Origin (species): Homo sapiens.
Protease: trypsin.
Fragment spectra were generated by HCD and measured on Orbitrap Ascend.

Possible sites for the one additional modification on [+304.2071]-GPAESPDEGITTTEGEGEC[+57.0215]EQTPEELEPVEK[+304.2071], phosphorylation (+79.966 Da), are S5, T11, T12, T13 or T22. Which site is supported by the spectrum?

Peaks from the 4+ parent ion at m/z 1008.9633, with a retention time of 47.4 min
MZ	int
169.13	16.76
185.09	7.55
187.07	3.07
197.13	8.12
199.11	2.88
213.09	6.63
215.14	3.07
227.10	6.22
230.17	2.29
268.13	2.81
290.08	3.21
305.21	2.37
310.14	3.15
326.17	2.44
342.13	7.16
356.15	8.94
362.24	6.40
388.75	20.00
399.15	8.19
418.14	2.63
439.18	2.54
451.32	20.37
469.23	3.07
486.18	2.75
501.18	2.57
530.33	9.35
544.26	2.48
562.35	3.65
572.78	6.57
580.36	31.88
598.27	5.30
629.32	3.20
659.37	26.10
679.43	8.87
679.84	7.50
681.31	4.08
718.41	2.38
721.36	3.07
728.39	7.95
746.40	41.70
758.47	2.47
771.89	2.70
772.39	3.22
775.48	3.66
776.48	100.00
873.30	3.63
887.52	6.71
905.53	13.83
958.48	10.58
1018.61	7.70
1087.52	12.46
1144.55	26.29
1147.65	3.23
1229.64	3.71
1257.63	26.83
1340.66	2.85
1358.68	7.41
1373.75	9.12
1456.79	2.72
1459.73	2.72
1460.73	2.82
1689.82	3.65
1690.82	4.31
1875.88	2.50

The answer is T22, corresponding to [+304.2071]-GPAESPDEGITTTEGEGEC[+57.0215]EQT[+79.9663]PEELEPVEK[+304.2071]. Fits T22, not T13: b14+ at 1689.82 and b16+ at 1875.88. The evidence from b12+ at 1459.73, b14+ at 1689.82 and b16+ at 1875.88 fits T22 and not T12. A fit to b11+ at 1358.68, b12+ at 1459.73 and b14+ at 1689.82 is obtained with T22 and not with T11.

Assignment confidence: 0.95
What each peak is: 169.13 is internal-PV-CO, 185.09 is internal-SP, 187.07 is internal-EG, 197.13 is internal-PV, 199.11 is internal-PE-CO, 213.09 is internal-PD, 215.14 is internal-IT, 227.10 is internal-PE, 290.08 is internal-EC[+57.0215], 305.21 is cleaved tag, 326.17 is internal-EPV, 342.13 is internal-PDE, 356.15 is internal-PEE, 362.24 is b1+, 388.75 is y4++, 399.15 is internal-PDEG, 418.14 is internal-C[+57.0215]EQ, 451.32 is y1+, 469.23 is internal-PEEL, 530.33 is b3+, 562.35 is y2-H2O+, 580.36 is y2+, 598.27 is internal-PEELE, 659.37 is b4+, 679.43 is y3+, 718.41 is a5+, 728.39 is b5-H2O+, 746.40 is b5+, 758.47 is y4-H2O+, 776.48 is y4+, 887.52 is y5-H2O+, 905.53 is y5+, 958.48 is b7+, 1018.61 is y6+, 1087.52 is b8+, 1144.55 is b9+, 1147.65 is y7+, 1229.64 is a10+, 1257.63 is b10+, 1340.66 is b11-H2O+, 1358.68 is b11+, 1373.75 is y9+, 1456.79 is y10-H3PO4+, 1459.73 is b12+, 1460.73 is b12+ 13C, 1689.82 is b14+, 1690.82 is b14+ 13C, 1875.88 is b16+